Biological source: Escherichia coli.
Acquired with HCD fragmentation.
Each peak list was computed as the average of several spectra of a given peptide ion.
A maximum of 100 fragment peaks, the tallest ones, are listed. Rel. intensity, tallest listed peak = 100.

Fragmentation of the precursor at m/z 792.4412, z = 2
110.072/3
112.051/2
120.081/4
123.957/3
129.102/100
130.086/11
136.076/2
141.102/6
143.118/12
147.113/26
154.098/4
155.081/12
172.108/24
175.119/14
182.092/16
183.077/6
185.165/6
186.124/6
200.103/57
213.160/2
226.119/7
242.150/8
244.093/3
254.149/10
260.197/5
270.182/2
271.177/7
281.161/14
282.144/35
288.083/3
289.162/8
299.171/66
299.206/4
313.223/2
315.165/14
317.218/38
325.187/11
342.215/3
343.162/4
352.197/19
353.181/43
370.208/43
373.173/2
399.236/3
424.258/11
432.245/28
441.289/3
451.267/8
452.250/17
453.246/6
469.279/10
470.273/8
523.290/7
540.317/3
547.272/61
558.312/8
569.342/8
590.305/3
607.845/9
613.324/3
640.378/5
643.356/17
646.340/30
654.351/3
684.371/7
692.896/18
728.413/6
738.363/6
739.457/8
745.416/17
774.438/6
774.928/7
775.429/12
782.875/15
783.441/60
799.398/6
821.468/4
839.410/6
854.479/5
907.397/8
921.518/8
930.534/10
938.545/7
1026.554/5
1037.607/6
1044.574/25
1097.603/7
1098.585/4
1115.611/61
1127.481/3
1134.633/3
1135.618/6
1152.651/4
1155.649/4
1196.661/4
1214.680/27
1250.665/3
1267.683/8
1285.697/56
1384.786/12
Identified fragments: 129.102 -> y1-H2O; 130.086 -> y1-NH3; 147.113 -> y1; 172.108 -> a2; 182.092 -> b2-H2O; 183.077 -> b2-NH3; 200.103 -> b2; 242.150 -> internal AVA; 260.197 -> y2; 270.182 -> internal VAV; 271.177 -> a3; 281.161 -> b3-H2O; 282.144 -> b3-NH3; 299.171 -> b3; 299.206 -> y3-H2O; 317.218 -> y3; 342.215 -> a4; 352.197 -> b4-H2O; 353.181 -> b4-NH3; 370.208 -> b4; 432.245 -> y4; 441.289 -> a5; 451.267 -> b5-H2O; 452.250 -> b5-NH3; 453.246 -> b5-NH3 M+1; 469.279 -> b5; 470.273 -> b9^2; 523.290 -> b6-NH3; 540.317 -> b6; 558.312 -> y10^2; 607.845 -> y11^2; 643.356 -> y12^2; 654.351 -> b7; 684.371 -> y13-NH3^2; 692.896 -> y13^2; 728.413 -> y14^2; 783.441 -> parent-H2O^2; 921.518 -> b9-H2O; 930.534 -> y8; 1026.554 -> y9-H2O; 1044.574 -> y9; 1097.603 -> y10-H2O; 1098.585 -> y10-NH3; 1115.611 -> y10; 1134.633 -> b11-H2O; 1135.618 -> b11-NH3; 1152.651 -> b11; 1196.661 -> y11-H2O; 1214.680 -> y11; 1250.665 -> b12-NH3; 1267.683 -> b12; 1285.697 -> y12; 1384.786 -> y13
Hits:
1) QAVAVANK(cm)VVNDGIK - secure
Theoretical neutral mass: 1582.8679 Da
Intensity explained: 72%
Source protein: Leu/Ile/Val-binding protein (livJ, P0AD96)
Protein positions: 80-94
Residues the ladder does not order: K8-V9, V10-N11